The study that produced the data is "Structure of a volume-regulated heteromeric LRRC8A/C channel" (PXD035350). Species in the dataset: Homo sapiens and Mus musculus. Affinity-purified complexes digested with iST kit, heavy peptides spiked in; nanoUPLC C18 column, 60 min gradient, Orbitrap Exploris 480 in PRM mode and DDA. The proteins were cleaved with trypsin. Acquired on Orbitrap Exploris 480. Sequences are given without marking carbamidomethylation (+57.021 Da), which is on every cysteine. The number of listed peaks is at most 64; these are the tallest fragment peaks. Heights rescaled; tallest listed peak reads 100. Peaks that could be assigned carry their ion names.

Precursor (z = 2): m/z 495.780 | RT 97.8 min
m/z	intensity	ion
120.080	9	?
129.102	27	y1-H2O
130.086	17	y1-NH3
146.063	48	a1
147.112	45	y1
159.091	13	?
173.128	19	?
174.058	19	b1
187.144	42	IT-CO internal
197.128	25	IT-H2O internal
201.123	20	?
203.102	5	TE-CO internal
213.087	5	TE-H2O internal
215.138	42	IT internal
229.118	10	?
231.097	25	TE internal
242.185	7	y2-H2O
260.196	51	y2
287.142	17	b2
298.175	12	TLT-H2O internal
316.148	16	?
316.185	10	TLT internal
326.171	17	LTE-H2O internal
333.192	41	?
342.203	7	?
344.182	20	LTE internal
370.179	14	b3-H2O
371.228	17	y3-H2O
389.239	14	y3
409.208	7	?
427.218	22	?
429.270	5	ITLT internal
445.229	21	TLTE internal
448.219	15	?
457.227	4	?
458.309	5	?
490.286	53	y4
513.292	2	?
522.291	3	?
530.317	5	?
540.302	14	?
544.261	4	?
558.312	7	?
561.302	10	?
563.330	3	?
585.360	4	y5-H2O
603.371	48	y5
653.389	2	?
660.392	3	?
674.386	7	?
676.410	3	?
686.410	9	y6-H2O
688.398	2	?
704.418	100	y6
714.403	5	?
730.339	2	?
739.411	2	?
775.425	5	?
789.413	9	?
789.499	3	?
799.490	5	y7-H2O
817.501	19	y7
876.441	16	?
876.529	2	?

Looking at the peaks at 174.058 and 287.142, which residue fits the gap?
The difference is 113.084, which corresponds to leucine or isoleucine (L/I), residue mass 113.084.

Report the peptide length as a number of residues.
Its length is 8 residues.

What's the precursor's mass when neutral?
Multiplying (m/z − 1.00728) by 2 gives a neutral mass of 989.545 Da.

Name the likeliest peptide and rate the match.
[Acetyl]-MITLTELK - 0.99

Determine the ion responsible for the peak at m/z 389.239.
Identity of m/z 389.239: y3 - the last 3 residues (ELK), charge 1+.